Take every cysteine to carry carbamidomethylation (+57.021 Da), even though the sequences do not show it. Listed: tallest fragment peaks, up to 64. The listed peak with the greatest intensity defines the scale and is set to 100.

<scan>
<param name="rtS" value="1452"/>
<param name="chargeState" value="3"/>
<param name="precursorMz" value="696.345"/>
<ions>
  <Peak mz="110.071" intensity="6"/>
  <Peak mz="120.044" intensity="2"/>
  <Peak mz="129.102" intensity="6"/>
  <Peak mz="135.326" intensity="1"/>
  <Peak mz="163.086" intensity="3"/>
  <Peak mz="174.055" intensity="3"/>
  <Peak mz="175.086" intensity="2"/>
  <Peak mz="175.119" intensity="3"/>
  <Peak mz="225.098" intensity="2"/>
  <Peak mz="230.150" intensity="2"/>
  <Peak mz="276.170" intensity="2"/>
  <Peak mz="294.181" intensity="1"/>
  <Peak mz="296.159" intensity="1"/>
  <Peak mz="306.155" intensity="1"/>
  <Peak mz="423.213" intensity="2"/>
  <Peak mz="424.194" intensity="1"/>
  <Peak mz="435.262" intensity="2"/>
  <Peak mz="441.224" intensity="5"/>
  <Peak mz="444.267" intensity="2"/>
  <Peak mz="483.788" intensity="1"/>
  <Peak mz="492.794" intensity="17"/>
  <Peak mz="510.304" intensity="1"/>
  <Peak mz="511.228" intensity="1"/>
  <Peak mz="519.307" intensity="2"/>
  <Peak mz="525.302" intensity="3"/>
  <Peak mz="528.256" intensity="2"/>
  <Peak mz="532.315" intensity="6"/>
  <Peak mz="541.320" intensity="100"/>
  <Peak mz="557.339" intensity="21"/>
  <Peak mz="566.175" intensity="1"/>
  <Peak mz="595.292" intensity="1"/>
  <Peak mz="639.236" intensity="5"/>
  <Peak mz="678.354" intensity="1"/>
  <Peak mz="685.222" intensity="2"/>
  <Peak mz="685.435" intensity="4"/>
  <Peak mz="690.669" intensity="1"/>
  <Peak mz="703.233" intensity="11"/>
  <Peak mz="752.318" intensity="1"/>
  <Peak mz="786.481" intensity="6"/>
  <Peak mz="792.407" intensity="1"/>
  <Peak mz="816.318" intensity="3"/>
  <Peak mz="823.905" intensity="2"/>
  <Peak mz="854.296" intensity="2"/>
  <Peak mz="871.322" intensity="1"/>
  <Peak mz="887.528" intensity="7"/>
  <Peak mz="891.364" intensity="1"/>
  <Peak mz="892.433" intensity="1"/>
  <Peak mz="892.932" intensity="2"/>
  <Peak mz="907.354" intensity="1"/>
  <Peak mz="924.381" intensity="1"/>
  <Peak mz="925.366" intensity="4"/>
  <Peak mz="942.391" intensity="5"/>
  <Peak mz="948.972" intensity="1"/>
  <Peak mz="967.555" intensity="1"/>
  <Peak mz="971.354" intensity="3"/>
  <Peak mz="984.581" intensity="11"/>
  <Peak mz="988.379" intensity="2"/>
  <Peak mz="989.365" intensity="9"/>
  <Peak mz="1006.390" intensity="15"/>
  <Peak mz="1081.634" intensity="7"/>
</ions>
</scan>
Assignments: 175.119: y1, 557.339: y5, 685.435: y6, 786.481: y7, 887.528: y8, 444.267: y8++, 984.581: y9, 492.794: y9++, 1081.634: y10, 541.320: y10++, 823.905: y15++, 892.433: y16++, 595.292: y16+++, 948.972: y17++, 441.224: b3, 528.256: b4, 891.364: b7, 1006.390: b8, 435.262: y8-H2O++, 967.555: y9-NH3, 483.788: y9-H2O++, 532.315: y10-H2O++, 423.213: b3-H2O, 942.391: b8-CH4SO, 988.379: b8-H2O, 163.086: a1, 276.170: a2, 690.669: prec-NH3+++, 225.098: int HS, 230.150: int TK, 296.159: int PPT, 525.302: int PPTTK, 110.071: imm H, 892.932: y16++ iso1
Sequences that fit:
- W(kyn)LHSM(ox)TDDPPTTKPLTAR - 90%
Modified residues: oxidation to kynurenine on W1 and oxidation on M5 | Chemical formula: C90H143N25O30S | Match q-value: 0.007 | Source protein: NADH dehydrogenase [ubiquinone] 1 alpha subcomplex subunit 12 (NDUFA12, Q9UI09) | Residues the ladder does not order: M5-D7, P14-A17

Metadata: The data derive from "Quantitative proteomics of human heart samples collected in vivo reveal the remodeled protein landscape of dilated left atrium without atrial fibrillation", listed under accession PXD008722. The sample comes from Homo sapiens. Conditions of this sample: material: right atrium biopsy; clinical group: mitral valve regurgitation; fraction: 3. Enzyme used for proteolysis: trypsin. The measurements used Q Exactive as the mass spectrometer and HCD for fragmentation.